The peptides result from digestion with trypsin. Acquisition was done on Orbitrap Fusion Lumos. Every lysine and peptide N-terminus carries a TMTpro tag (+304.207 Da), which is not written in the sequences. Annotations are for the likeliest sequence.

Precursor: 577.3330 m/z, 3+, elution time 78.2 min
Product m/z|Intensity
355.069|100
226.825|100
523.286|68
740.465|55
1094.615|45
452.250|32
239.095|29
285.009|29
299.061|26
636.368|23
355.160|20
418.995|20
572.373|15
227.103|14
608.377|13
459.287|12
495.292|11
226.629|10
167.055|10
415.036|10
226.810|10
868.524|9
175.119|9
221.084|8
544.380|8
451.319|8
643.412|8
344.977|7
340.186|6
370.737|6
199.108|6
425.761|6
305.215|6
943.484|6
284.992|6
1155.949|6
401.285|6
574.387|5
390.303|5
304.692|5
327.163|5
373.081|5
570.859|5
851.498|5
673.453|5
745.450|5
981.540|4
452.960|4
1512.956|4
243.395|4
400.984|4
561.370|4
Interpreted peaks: 175.12 is y1+ | 305.22 is tag ion | 340.19 is IPE internal | 355.16 is PEQ internal | 370.74 is y6++ | 401.29 is y3+ | 425.76 is y7-H2O++ | 452.25 is b1+ | 459.29 is b2-CH4SO+ | 495.29 is a2+ | 523.29 is b2+ | 572.37 is b3-CH4SO+ | 608.38 is a3+ | 636.37 is b3+ | 643.41 is y5+ | 740.47 is y6+ | 851.50 is y7-NH3+ | 868.52 is y7+ | 1094.62 is y9+
Sequence: M(ox)AIPEQPLEILR, probability 99%
Mods: oxidation on M1; Chemical formula: C71[13C]7H133N17[15N]2O22S; Precursor error: +0.2 ppm; Intensity explained: 43%; Observed mass: 1728.977 Da; Residues the ladder does not order: P4-E5, L8-E9